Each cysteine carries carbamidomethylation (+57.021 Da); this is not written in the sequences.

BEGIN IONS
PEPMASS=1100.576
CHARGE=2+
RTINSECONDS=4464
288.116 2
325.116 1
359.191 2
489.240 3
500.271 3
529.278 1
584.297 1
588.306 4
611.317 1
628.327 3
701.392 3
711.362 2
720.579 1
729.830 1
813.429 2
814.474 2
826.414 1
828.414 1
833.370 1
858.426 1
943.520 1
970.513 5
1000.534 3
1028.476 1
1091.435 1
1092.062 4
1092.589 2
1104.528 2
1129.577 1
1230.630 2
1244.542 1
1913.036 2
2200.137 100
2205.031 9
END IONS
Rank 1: TGEVIGATQLTEGELIVEAGGR (99%)
Modified residues: none
Share of listed intensity explained: 82%
Source protein: Uncharacterized protein YdhQ (ydhQ, Q8X621)
Protein positions: 19-40
Organism: Escherichia coli
Observed mass: 2199.137 Da
Residues the ladder does not order: T1-E3, V4-I5, G6-A7, T8-L10, E18-R22
What each peak is: y(5) (489.240) | y(6) +V (588.306) | y(7) +I (701.392) | y(8) +L (814.474) | y(9) +E (943.520) | y(10) +G (1000.534) | y(11) +E (1129.577) | y(12) +T (1230.630) | y(19) (1913.036) | b(3) +TGE (288.116) | b(5) +VI (500.271) | b(7) +GA (628.327) | b(10) +TQL (970.513) | y(16)-H2O++ (813.429) | b(8)-H2O (711.362) | precursor-NH3++ (1092.062) | precursor (2200.137)

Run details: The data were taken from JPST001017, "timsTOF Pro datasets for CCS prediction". The sample under study is from Escherichia coli. Sample details: run type: fraction series; extract: tryptic digest, SCX StageTip fractionation; fraction: SCX fraction 2. Proteins were digested with trypsin. The mass spectrometer used for acquisition was timsTOF Pro.